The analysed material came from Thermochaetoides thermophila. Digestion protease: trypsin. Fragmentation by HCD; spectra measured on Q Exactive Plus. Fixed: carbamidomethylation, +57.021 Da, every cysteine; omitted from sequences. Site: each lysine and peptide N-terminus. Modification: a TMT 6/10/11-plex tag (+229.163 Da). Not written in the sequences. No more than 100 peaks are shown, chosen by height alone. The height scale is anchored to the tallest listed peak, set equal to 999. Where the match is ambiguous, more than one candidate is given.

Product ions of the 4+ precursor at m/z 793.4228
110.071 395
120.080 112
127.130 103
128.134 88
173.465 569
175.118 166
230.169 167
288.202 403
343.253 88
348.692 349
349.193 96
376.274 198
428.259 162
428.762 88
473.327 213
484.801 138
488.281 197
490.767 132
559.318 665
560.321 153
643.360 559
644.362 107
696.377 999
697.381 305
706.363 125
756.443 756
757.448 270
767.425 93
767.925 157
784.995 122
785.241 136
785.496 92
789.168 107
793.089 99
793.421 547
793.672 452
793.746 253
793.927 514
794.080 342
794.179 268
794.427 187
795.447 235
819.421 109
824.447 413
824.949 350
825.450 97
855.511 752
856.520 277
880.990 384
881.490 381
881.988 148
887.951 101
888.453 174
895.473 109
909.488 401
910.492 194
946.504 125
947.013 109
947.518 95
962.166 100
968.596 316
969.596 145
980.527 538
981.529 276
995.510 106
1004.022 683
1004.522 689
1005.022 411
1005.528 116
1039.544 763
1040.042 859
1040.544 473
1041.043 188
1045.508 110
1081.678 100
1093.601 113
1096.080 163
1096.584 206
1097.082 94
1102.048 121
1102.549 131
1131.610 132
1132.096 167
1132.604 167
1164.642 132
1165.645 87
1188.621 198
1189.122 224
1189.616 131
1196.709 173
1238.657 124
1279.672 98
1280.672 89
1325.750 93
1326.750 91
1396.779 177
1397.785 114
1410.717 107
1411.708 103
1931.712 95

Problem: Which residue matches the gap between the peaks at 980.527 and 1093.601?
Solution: Gap 113.074: leucine or isoleucine (L/I), residue mass 113.084.

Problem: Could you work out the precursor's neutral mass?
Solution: From (m/z − 1.00728) × 4 we get 3169.662 Da.

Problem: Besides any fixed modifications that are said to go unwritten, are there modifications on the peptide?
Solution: No, none to report.

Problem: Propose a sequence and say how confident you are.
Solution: LEGNIVIIDEAHNIMDAIANVHAAEIR
Est. probability: 99%

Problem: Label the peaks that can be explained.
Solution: 110.071 Imm-H; 127.130 tag reporter; 128.134 tag reporter; 175.118 y1; 230.169 cleaved tag; 288.202 y2; 343.253 b1; 348.692 y6^2; 349.193 y6^2 M+1; 488.281 y4; 490.767 y9^2; 559.318 y5; 560.321 y5 M+1; 643.360 b4; 644.362 b4 M+1; 696.377 y6; 697.381 y6 M+1; 756.443 b5; 757.448 b5 M+1; 767.425 b12^2; 767.925 b12^2 M+1; 789.168 precursor-NH3^4; 793.421 precursor^4; 793.672 precursor^4 M+1; 793.927 precursor^4 M+2; 794.179 precursor^4 M+3; 795.447 y7; 819.421 y15^2; 824.447 b13^2; 824.949 b13^2 M+1; 825.450 b13^2 M+2; 855.511 b6; 856.520 b6 M+1; 880.990 b14^2; 881.490 b14^2 M+1; 881.988 b14^2 M+2; 887.951 y16^2; 888.453 y16^2 M+1; 909.488 y8; 910.492 y8 M+1; 946.504 b15^2; 947.013 b15^2 M+1; 947.518 b15^2 M+2; 968.596 b7; 969.596 b7 M+1; 980.527 y9; 981.529 y9 M+1; 995.510 b16-NH3^2; 1004.022 b16^2; 1004.522 b16^2 M+1; 1005.022 b16^2 M+2; 1005.528 b16^2 M+3; 1039.544 b17^2; 1040.042 b17^2 M+1; 1040.544 b17^2 M+2; 1041.043 b17^2 M+3; 1045.508 y19^2; 1081.678 b8; 1093.601 y10; 1096.080 b18^2; 1096.584 b18^2 M+1; 1097.082 b18^2 M+2; 1102.048 y20^2; 1102.549 y20^2 M+1; 1131.610 b19^2; 1164.642 y11; 1165.645 y11 M+1; 1188.621 b20^2; 1189.122 b20^2 M+1; 1189.616 b20^2 M+2; 1196.709 b9; 1279.672 y12; 1280.672 y12 M+1; 1325.750 b10; 1326.750 b10 M+1; 1396.779 b11; 1397.785 b11 M+1; 1410.717 y13

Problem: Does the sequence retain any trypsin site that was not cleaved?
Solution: Zero missed sites.

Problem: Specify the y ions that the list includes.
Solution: y1, y2, y4, y5, y6, y7, y8, y9, y10, y11, y12, y13, y15, y16, y19 and y20.

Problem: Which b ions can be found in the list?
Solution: b1, b4, b5, b6, b7, b8, b9, b10, b11, b12, b13, b14, b15, b16, b17, b18, b19 and b20.